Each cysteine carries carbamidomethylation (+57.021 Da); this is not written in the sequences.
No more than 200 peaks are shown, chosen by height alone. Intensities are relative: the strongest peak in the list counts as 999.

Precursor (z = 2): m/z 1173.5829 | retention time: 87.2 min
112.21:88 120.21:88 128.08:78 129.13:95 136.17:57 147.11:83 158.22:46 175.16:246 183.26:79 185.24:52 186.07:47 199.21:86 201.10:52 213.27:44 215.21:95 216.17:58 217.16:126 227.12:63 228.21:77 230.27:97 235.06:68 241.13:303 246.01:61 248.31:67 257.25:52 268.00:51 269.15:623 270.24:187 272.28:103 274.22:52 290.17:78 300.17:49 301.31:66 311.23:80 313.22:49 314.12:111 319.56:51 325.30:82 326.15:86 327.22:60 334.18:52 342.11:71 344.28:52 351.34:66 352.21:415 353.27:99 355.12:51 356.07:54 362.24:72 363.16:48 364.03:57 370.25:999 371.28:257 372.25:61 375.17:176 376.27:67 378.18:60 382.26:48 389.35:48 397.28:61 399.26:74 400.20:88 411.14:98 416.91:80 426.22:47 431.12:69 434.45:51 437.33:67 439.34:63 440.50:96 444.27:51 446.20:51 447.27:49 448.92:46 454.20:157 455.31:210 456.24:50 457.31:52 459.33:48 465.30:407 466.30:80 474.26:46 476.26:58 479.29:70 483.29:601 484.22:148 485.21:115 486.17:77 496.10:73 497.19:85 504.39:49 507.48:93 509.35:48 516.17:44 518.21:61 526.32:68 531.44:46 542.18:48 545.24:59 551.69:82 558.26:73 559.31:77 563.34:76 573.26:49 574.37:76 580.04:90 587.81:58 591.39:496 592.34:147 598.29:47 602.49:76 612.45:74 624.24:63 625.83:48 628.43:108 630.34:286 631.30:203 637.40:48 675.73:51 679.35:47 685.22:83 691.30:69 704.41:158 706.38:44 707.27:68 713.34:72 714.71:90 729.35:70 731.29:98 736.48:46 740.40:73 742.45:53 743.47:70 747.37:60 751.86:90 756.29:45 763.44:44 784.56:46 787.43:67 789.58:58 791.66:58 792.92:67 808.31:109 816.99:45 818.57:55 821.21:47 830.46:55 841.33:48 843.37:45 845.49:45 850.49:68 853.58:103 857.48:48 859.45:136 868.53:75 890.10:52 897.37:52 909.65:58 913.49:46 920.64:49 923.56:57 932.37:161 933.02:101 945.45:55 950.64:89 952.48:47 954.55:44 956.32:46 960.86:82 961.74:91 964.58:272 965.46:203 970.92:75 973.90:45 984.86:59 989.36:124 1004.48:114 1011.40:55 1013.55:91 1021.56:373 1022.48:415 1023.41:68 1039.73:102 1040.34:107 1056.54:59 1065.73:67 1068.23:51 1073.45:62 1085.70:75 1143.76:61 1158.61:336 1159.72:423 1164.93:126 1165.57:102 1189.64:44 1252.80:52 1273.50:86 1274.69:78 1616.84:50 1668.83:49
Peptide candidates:
  [+26.0157]-IETLFTNDLDHGPYISETVR [high]
Precursor error: -1.1 ppm; Explained intensity: 43%; Bonds covered: 16 of 19
Fragment matches:
175.16	y1 +R
274.22	y2 +V
375.17	y3 +T
504.39	y4 +E
591.39	y5 +S
704.41	y6 +I
964.58	y8 +PY
1021.56	y9 +G
1158.61	y10 +H
580.04	y10(2+)
1273.50	y11 +D
751.86	y13(2+) +DL
808.31	y14(2+) +N
1039.73	y18(2+)
269.15	b2 +[+26.0157]-IE
370.25	b3 +T
483.29	b4 +L
630.34	b5 +F
731.29	b6 +T
845.49	b7 +N
1004.48	y9-17
628.43	y11-18(2+)
352.21	b3-18
465.30	b4-18
612.45	b5-18
713.34	b6-18
1056.54	b9-17
112.21	a1
241.13	a2
455.31	a4
932.37	y16(2+) or a8
1164.93	precursor-18(2+)
120.21	imm F
136.17	imm Y
353.27	b3-18 isotope
371.28	b3 isotope
466.30	b4-18 isotope
484.22	b4 isotope
592.34	y5 isotope
965.46	y8 isotope
1274.69	y11 isotope

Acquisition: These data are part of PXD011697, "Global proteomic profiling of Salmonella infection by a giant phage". Biological source: Salmonella phage SPN3US. Sample conditions: material: cells; medium: M9CA medium with glucose. Proteins were cut into peptides with trypsin. Instrument used: Orbitrap Fusion Lumos. Fragment tolerance: 0.5 m/z.